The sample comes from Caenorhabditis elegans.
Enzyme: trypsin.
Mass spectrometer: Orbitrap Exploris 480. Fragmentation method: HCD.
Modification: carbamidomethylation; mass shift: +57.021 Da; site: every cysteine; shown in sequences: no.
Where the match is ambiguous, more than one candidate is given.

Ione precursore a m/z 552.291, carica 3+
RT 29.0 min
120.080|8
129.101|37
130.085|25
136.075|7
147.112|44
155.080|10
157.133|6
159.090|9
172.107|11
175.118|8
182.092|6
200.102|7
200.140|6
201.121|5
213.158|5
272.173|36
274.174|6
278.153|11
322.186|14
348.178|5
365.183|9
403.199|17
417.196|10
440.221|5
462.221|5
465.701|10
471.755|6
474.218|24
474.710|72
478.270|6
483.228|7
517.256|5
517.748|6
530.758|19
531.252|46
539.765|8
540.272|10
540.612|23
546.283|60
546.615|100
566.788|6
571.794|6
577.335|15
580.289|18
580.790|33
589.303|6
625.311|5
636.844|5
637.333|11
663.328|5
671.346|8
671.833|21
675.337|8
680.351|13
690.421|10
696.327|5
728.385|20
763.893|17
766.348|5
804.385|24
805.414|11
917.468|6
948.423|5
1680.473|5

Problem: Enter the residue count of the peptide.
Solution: Length: 14 residues.

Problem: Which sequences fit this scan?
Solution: {"QALERDHDIVLSMK": 0.99}

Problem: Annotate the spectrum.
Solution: 129.101 [y1-H2O] | 130.085 [y1-NH3] | 147.112 [y1] | 172.107 [a2] | 182.092 [b2-H2O] | 200.102 [b2] | 201.121 [int LS] | 213.158 [int IV] | 278.153 [y2] | 348.178 [b6-H2O(2+)] | 365.183 [y3] | 417.196 [b7-NH3(2+)] | 471.755 [y8(2+)] | 474.218 [b8-H2O(2+)] | 474.710 [b8-NH3(2+)] | 478.270 [y4] | 483.228 [b8(2+)] | 530.758 [b9-H2O(2+)] | 531.252 [b9-NH3(2+)] | 539.765 [b9(2+)] | 546.283 [precursor-H2O(3+)] | 546.615 [precursor-NH3(3+)] | 577.335 [y5] | 580.289 [b10-H2O(2+)] | 580.790 [b10-NH3(2+)] | 589.303 [b10(2+)] | 636.844 [b11-H2O(2+)] | 637.333 [b11-NH3(2+)] | 663.328 [y11-NH3(2+)] | 671.833 [y11(2+)] | 680.351 [b12-H2O(2+)] | 690.421 [y6] | 696.327 [b6-NH3] | 728.385 [y12(2+)] | 763.893 [y13(2+)] | 948.423 [b8-NH3]

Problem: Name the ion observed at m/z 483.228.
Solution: That's b8(2+) at m/z 483.228, in other words the first 8 residues (QALERDHD), charge 2+.

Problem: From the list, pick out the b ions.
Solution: b2, b8, b9 and b10.